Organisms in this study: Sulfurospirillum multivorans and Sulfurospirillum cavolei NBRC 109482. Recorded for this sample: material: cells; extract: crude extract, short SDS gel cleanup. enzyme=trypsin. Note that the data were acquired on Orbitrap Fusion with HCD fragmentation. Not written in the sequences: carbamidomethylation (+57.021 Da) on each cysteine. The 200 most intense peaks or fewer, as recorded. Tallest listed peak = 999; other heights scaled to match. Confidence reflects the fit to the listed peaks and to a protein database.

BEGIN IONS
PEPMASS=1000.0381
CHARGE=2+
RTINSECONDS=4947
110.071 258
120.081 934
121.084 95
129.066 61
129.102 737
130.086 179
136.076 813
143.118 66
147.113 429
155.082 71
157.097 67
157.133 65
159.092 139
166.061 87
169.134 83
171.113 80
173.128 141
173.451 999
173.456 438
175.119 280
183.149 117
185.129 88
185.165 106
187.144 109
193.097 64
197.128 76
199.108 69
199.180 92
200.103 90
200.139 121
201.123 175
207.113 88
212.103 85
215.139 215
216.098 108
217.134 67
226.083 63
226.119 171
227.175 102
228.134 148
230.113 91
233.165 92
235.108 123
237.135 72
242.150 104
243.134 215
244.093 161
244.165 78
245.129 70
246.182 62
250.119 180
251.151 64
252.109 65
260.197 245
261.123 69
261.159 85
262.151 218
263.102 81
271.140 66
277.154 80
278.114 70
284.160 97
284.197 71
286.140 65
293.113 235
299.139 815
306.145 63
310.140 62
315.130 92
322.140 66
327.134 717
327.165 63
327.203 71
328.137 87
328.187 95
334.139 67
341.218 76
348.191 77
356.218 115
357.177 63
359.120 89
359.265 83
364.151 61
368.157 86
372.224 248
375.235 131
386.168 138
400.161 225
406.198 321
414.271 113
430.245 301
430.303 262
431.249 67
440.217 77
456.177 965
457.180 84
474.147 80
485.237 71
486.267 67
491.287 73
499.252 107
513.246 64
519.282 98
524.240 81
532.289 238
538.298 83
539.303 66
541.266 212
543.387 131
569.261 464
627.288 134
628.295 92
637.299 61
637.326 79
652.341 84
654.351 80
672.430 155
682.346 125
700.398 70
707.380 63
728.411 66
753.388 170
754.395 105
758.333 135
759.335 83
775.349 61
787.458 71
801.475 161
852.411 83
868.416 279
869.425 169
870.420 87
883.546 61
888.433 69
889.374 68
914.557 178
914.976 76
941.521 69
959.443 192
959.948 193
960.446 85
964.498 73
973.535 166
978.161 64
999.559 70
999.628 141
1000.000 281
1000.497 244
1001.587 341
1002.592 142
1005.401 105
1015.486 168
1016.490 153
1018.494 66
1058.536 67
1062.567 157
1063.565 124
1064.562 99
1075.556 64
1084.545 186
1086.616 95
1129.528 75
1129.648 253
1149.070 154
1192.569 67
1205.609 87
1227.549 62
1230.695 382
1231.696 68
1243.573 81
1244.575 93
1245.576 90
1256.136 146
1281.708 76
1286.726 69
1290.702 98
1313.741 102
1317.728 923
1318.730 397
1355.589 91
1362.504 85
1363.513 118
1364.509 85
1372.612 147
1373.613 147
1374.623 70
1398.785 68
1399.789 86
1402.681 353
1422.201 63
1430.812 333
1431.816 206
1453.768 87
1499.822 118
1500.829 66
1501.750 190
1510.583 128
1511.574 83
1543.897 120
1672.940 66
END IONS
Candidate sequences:
#1 YYELLSTQSLEEIAVLK, probability 99%
Chemical formula: C92H147N19O30
Calculated mass: 1998.0561 Da
Precursor mass error: +2.8 ppm
Intensity explained: 34%
Bond coverage: 14 of 16
Species: Sulfurospirillum multivorans
Neutral mass: 1998.062 Da
What each peak is:
456.177  b3
1317.728  y12
299.139  a2
136.076  imm Y
129.102  y1-H2O
327.134  b2
569.261  b4
147.113  y1
1318.730  y12 iso1
1230.695  y11
1430.812  y13
406.198  internal YEL
430.303  y4
1129.648  y10
260.197  y2
541.266  a4
1431.816  y13 iso1
130.086  y1-NH3
914.557  y8
801.475  y7
672.430  y6
543.387  y5
682.346  b5
1543.897  y14
356.218  internal ELL
519.282  internal YELL
328.137  b2 iso1
457.180  b3 iso1
359.265  y3
852.411  b7-H2O
654.351  a5
284.197  internal IAV
1231.696  y11 iso1
1672.940  y15
Probably co-isolated: DFHLNMMDNEDFIENNFDTNYLSR (3+, m/z 998.76): y1 175.119, y2 262.151, b2 263.102, y3 375.235, b3 400.161, b4 513.246, y4 538.298, b5 627.288, y5 652.341, y6 753.388, b6 758.333, y7 868.416, b7 889.374, y8 1015.486, y9 1129.528, y10 1243.573, b11 1362.504, y11 1372.612